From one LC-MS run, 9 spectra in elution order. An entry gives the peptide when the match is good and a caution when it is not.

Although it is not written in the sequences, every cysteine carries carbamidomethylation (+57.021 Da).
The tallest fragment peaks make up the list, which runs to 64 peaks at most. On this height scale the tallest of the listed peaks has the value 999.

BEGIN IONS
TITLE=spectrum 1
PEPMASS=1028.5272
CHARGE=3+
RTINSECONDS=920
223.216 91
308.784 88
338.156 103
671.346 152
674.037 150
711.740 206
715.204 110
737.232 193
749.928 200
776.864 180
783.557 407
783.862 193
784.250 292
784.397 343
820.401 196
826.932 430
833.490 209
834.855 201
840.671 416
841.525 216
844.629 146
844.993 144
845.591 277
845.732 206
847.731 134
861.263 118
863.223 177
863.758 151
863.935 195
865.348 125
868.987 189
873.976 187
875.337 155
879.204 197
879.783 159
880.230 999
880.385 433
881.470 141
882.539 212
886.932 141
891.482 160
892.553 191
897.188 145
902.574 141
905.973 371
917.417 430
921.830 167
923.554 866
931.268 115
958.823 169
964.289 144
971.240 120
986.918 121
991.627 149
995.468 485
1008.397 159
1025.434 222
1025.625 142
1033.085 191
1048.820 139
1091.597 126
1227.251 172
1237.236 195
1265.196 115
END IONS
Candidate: unknown

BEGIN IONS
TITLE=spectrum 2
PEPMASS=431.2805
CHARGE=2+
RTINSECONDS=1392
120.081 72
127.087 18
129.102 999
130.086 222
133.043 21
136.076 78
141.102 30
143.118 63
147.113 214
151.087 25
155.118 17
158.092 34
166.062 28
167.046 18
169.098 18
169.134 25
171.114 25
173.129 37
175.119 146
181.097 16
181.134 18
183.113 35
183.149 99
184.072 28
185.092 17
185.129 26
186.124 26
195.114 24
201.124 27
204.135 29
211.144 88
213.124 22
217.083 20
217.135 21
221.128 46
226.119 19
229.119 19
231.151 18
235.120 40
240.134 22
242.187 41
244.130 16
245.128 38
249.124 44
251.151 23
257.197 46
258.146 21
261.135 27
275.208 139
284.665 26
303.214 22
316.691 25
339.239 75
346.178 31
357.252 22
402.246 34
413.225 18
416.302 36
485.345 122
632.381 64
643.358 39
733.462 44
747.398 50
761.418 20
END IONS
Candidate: KTFPIKK (likely)
Peak identities: 129.102 [y1-H2O+], 130.086 [y1-NH3+], 147.113 [y1+], 275.208 [y2+], 485.345 [y4+], 339.239 [internal PIK], 120.081 [imm F], 257.197 [y2-H2O+], 733.462 [y6+], 346.178 [internal TFP], 213.124 [b2-NH3+]

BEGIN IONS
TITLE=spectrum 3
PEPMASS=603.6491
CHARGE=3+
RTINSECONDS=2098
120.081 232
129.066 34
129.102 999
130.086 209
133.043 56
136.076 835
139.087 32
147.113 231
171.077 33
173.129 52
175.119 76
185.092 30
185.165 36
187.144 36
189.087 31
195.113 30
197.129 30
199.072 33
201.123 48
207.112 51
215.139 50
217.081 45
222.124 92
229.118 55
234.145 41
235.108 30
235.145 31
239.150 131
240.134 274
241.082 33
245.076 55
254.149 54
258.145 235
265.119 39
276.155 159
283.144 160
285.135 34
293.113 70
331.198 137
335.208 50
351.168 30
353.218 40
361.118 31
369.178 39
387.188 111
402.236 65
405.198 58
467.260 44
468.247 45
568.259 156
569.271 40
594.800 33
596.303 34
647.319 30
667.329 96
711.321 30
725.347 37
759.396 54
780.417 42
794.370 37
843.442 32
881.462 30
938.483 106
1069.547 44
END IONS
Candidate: QKLDEEKGTLVYEEK (near certain)
Monoisotopic mass: 1807.9204 Da
Precursor error: +2.8 ppm
Matched intensity: 74%
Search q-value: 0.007
Organism: Treponema denticola
Peak identities: 129.102 [y1-H2O+], 136.076 [imm Y], 240.134 [b2-NH3+], 258.145 [y2-H2O+], 120.081 [b2-H2O++], 147.113 [y1+], 130.086 [y1-NH3+], 276.155 [y2+], 568.259 [y4+], 239.150 [b2-H2O+], 387.188 [y3-H2O+], 938.483 [y8+], 667.329 [y5+], 293.113 [internal YE], 405.198 [y3+], 245.076 [internal DE], 229.118 [internal LD], 215.139 [internal TL], 201.123 [internal LD-CO], 468.247 [b4-NH3+], 217.081 [internal DE-CO], 467.260 [b4-H2O+], 780.417 [y6+], 353.218 [b3-NH3+], 265.119 [internal YE-CO], 725.347 [b6-H2O+], 187.144 [internal TL-CO], 596.303 [b5-H2O+], 881.462 [y7+], 197.129 [internal TL-H2O]

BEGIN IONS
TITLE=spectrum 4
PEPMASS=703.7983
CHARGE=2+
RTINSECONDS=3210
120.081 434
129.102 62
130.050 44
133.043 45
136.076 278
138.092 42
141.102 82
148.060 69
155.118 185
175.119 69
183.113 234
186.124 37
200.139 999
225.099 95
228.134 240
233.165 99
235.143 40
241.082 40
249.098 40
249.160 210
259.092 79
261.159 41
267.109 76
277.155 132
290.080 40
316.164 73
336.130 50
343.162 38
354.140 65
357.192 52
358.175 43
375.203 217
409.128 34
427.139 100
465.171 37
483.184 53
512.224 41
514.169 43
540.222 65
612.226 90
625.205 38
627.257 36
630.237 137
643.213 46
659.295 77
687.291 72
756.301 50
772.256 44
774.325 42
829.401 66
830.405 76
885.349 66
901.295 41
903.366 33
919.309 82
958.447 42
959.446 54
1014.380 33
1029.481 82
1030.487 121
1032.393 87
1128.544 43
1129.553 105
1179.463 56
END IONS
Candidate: NLFLCEHSEEE (very likely)
Monoisotopic mass: 1405.5820 Da
Precursor error: +0.0 ppm
Matched intensity: 57%
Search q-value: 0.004
Organism: Treponema denticola
Peak identities: 200.139 [a2+], 120.081 [imm F], 228.134 [b2+], 375.203 [b3+], 630.237 [y5+], 427.139 [internal CEH], 233.165 [internal LF-CO], 225.099 [internal HS], 612.226 [y5-H2O+], 1032.393 [y8+], 919.309 [y7+], 259.092 [y2-H2O+], 267.109 [internal EH], 148.060 [y1+], 354.140 [internal EHS], 540.222 [internal LCEH], 1179.463 [y9+], 483.184 [internal EHSE], 357.192 [b3-H2O+], 336.130 [internal EHS-H2O], 133.043 [imm C(cam)], 130.050 [y1-H2O+], 514.169 [internal CEHS], 358.175 [b3-NH3+], 901.295 [y7-H2O+], 261.159 [internal LF], 290.080 [internal CE], 249.098 [internal EH-H2O], 409.128 [internal CEH-H2O], 1014.380 [y8-H2O+]

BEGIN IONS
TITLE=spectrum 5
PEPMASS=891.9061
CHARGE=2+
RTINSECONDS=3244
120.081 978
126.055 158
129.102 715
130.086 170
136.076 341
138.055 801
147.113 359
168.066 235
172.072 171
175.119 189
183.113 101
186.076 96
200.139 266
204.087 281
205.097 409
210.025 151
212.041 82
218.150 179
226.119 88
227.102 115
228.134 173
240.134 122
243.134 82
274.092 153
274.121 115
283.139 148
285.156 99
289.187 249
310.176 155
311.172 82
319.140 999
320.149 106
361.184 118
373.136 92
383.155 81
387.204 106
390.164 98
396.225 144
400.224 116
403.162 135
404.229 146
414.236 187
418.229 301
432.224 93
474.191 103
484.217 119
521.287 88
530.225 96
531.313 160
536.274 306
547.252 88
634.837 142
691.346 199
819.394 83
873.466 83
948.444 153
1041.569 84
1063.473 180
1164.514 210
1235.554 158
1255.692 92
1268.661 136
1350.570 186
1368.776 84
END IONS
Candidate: no reliable match

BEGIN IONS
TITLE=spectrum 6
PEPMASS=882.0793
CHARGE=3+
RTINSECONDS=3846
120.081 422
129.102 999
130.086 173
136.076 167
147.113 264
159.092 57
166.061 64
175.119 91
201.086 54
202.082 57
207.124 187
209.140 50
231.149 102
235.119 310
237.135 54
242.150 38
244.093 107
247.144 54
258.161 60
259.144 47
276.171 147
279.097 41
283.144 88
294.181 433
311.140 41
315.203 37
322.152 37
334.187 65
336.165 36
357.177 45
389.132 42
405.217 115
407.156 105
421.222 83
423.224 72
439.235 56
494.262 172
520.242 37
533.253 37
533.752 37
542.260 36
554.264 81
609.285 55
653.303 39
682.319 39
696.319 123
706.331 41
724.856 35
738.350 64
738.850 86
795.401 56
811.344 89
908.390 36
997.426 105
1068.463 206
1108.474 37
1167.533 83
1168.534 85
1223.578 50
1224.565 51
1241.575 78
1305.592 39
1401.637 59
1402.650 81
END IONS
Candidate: no confident match

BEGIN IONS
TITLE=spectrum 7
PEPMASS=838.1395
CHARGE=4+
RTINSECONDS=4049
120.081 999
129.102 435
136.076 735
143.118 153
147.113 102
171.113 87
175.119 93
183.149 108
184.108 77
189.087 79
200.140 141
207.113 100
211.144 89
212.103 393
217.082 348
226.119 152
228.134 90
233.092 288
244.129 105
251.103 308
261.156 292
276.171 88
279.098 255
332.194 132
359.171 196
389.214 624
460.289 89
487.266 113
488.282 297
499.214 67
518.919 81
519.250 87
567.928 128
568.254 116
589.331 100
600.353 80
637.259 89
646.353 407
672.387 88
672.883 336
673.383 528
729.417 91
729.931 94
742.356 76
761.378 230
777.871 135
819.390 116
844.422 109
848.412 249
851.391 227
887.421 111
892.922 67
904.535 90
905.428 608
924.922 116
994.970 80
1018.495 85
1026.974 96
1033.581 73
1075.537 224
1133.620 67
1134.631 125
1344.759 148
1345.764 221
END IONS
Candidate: none found

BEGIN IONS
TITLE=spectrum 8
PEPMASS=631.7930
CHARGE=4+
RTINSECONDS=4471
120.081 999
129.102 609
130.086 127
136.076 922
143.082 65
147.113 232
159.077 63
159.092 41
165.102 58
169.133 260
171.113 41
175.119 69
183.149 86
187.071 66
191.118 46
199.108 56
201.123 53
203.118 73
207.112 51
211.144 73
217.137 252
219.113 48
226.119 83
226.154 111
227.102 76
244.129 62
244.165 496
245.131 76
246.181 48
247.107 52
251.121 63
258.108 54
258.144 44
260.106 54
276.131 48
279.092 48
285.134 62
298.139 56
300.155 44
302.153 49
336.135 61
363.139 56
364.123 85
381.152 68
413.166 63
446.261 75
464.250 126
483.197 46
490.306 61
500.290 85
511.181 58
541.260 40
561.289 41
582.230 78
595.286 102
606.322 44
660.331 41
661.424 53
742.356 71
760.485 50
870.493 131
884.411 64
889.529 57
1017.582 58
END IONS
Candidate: QDHFAFDEYSVKDTVFMGYPK (very likely)
Monoisotopic mass: 2523.1417 Da
Precursor error: +0.5 ppm
Matched intensity: 59%
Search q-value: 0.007
Organism: Treponema denticola
Peak identities: 120.081 [imm F], 136.076 [imm Y], 129.102 [y1-H2O+], 244.165 [y2+], 147.113 [y1+], 130.086 [y1-NH3+], 464.250 [y4+], 226.154 [y2-H2O+], 595.286 [y5+], 364.123 [b3-NH3+], 582.230 [b5-NH3+], 742.356 [y6+], 381.152 [b3+], 285.134 [internal HF], 244.129 [internal KD], 336.135 [internal FMG], 363.139 [b3-H2O+], 201.123 [internal TV], 219.113 [internal FA], 191.118 [internal FA-CO]

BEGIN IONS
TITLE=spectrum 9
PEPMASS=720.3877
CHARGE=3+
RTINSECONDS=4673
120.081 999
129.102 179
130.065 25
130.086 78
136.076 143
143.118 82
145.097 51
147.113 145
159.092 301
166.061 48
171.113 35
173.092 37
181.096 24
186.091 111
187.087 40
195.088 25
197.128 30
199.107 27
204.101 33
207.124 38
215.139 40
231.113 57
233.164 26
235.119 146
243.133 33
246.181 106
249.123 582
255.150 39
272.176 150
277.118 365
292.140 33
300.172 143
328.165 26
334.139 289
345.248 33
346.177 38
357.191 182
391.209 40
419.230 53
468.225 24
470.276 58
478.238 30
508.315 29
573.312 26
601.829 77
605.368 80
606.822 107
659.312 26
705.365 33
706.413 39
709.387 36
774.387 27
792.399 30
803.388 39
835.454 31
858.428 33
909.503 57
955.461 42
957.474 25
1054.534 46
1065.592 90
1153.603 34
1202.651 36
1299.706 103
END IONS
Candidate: unidentified

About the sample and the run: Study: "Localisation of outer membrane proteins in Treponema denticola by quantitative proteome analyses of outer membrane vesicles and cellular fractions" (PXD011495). Sample source (organism): Treponema denticola ATCC 35405. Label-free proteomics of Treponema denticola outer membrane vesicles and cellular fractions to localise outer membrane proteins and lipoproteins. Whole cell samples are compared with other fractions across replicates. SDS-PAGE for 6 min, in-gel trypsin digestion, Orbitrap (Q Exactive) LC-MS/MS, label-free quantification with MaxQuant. Recorded for this sample: strain: ATCC 35405. Cleaved with trypsin. Data were collected on Q Exactive.